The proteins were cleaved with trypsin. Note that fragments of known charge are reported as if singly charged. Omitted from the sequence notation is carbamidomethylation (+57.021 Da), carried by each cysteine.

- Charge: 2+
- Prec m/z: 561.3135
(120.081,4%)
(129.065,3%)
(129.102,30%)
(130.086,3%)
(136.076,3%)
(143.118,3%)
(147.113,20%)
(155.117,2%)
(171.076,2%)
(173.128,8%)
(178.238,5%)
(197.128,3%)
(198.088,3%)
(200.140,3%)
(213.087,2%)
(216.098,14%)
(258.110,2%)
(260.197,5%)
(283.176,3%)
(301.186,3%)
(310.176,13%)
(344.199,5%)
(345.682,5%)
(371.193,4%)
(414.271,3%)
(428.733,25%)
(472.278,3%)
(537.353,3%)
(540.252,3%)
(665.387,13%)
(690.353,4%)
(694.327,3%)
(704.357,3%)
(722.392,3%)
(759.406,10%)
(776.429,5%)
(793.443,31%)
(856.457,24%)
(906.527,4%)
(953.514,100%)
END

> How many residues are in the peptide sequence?
10 residues long.

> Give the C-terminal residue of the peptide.
Lysine, symbol K.

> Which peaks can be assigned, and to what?
147.113,y1
310.176,y2
665.387,y5
793.443,y6
906.527,y7
129.065,b2
216.098,b3
129.102,y1-H2O
130.086,y1-NH3
776.429,y6-NH3
198.088,b3-H2O
371.193,internal LQE
136.076,immonium Y

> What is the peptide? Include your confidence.
AGSLQELIYK
Match probability: 0.99
Next best: nothing close